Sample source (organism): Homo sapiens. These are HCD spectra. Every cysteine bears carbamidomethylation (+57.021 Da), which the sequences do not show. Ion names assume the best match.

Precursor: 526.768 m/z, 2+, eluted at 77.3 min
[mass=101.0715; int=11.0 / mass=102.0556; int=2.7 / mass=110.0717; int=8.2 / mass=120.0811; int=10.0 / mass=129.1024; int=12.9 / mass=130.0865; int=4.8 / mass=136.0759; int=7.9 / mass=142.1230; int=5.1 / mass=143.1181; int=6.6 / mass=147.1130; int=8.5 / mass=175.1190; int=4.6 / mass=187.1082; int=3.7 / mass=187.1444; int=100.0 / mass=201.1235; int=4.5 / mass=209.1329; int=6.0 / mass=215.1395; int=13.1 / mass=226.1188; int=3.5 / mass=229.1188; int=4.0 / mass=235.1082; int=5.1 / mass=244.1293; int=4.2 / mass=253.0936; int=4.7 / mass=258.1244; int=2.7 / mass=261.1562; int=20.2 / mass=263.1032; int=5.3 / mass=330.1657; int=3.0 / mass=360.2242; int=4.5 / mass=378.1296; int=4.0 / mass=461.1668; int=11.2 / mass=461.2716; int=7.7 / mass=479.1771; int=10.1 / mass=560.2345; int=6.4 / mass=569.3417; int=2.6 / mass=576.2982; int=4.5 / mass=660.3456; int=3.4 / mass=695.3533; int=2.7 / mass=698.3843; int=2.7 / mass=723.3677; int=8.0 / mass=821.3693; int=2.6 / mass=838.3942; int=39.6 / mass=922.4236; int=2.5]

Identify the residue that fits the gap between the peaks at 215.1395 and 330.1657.
Peak-to-peak difference 115.0262; matches aspartate (D), residue mass 115.0269.

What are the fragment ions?
120.08: Imm-F
129.10: y(1)-H2O
130.09: y(1)-NH3
147.11: y(1)
187.14: a(2)
201.12: int(TV)
215.14: b(2)
229.12: int(ID)
235.11: int(DF-CO)
244.13: y(2)-NH3
261.16: y(2)
263.10: int(DF)
330.17: b(3)
360.22: y(3)
378.13: int(DFD)
461.27: y(4)
479.18: int(DFDT)
576.30: y(5)
723.37: y(6)
821.37: y(7)-NH3
838.39: y(7)

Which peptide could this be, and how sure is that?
{"TIDFDTVNK": "99%"}

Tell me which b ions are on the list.
b2 and b3.

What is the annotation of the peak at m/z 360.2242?
m/z 360.2242 is identified as y(3), representing the last 3 residues (VNK), charge 1+.

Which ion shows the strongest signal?
At m/z 187.1444: a(2), corresponding to the first 2 residues (TI), charge 1+, minus CO.

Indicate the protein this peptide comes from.
Glycine--tRNA ligase (GARS1, P41250), residues 671 to 679.